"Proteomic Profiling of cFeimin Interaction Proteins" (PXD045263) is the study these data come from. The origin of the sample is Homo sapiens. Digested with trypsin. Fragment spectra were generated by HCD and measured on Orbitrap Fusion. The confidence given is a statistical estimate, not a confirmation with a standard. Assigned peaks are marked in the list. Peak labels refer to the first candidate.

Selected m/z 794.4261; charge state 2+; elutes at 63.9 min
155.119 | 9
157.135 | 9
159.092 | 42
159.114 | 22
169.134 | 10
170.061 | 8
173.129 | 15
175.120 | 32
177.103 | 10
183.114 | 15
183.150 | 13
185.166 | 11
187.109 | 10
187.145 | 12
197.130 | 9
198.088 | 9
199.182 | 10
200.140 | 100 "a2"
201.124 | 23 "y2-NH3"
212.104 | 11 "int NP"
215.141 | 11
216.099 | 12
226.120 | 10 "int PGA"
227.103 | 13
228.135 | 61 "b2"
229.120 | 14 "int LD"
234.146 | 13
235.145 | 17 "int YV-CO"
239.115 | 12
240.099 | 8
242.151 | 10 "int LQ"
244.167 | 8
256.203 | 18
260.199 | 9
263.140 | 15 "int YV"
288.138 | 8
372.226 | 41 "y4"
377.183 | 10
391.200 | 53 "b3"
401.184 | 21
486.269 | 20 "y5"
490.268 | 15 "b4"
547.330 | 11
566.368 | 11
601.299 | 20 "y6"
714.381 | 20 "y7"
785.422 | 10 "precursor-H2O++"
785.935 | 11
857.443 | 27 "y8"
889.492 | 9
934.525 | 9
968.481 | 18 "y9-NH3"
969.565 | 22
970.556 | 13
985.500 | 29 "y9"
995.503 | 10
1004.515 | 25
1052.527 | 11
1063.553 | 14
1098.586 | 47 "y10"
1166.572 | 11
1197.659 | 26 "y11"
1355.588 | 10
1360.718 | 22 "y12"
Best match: NIYVLQE(+14.02)LDNPGAK
Confidence in the match: highly likely
Runners-up: -
Modified residues: methylation on E7
Monoisotopic mass: 1586.8304 Da
Explained intensity: 52%
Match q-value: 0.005
Protein: X-ray repair cross-complementing protein 6 (XRCC6, P12956)
Location: 101-114
Taxon: Homo sapiens
Stretches of unproven order: N1-I2, P11-K14